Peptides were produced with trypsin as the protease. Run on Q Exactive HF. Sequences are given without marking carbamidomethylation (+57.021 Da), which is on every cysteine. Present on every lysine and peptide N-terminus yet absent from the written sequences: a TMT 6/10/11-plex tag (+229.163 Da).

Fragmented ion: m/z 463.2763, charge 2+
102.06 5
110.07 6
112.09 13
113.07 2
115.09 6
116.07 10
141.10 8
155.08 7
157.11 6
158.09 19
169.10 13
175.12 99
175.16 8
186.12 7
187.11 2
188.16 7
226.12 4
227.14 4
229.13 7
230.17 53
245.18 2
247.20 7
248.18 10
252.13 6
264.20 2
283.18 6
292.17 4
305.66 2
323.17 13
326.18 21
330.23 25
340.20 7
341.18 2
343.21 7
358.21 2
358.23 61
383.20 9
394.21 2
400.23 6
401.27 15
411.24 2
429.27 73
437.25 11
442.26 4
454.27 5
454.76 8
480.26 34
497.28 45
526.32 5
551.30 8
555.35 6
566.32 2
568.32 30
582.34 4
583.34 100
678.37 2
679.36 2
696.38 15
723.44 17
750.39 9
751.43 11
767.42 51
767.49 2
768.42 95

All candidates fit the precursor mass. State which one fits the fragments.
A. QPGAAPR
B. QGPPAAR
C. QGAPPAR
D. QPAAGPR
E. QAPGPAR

Best fit: E

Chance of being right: 98%
Fragment ions: 175.12 -> y1; 343.21 -> y3; 400.23 -> y4; 497.28 -> y5; 568.32 -> y6; 358.23 -> b1; 429.27 -> b2; 526.32 -> b3; 583.34 -> b4; 751.43 -> b6; 157.11 -> y1-H2O; 158.09 -> y1-NH3; 229.13 -> y2-NH3; 326.18 -> y3-NH3; 383.20 -> y4-NH3; 480.26 -> y5-NH3; 551.30 -> y6-NH3; 566.32 -> b4-NH3; 330.23 -> a1; 401.27 -> a2; 555.35 -> a4; 723.44 -> a6; 454.27 -> prec-H2O++; 454.76 -> prec-NH3++; 141.10 -> internal-AP-CO; 155.08 -> internal-PG; 169.10 -> internal-AP; 226.12 -> internal-APG; 252.13 -> internal-PGP; 323.17 -> internal-APGP; 112.09 -> imm R-NH3; 230.17 -> tag ion